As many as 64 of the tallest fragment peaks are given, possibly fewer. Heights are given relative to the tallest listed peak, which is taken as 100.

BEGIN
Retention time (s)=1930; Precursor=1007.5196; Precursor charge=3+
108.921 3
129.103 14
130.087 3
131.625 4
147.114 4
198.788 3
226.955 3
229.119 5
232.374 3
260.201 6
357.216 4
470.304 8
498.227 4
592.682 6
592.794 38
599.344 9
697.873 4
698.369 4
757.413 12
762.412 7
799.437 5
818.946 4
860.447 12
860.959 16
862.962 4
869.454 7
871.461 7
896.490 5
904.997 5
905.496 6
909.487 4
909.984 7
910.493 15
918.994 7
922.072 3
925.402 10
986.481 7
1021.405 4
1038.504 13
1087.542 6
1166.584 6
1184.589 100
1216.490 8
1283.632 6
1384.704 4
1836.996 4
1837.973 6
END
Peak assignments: 147.114 y1 +K; 260.201 y2 +I; 757.413 y7; 871.461 y8 +N; 986.481 y9 +D; 1087.542 y10 +T; 1184.589 y11 +P; 592.794 y11 2+; 1283.632 y12 +V; 1384.704 y13 +T; 229.119 b2 +LD; 357.216 b3 +K; 470.304 b4 +L; 599.344 b5 +E; 762.412 b6 +Y; 909.487 b7 +F; 1038.504 b8 +E; 697.873 b11 2+ +KID; 818.946 b13 2+ +IE; 869.454 b14 2+ +T; 1836.996 b15 +V; 918.994 b15 2+; 129.103 y1-H2O; 130.087 y1-NH3; 1166.584 y11-H2O; 860.447 b14-H2O 2+; 860.959 b14-NH3 2+; 909.984 b15-H2O 2+; 910.493 b15-NH3 2+; 498.227 internal PGEVD; 698.369 b11 2+ iso1
Matches:
1. LDKLEYFEKIDIETVPTDNPGEVDIK (0.99)
Mods: none; Error: +3.0 ppm; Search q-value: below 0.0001

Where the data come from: Sample conditions: material: cells; genotype: wild type; treatment: electron donor: ethanol; dose: 20 mM; medium: sulfate basal medium with cobalt and vitamin B12; time: mid-exponential phase. The proteins were cleaved with trypsin. Spectra from Orbitrap Exploris 480, fragmentation method HCD.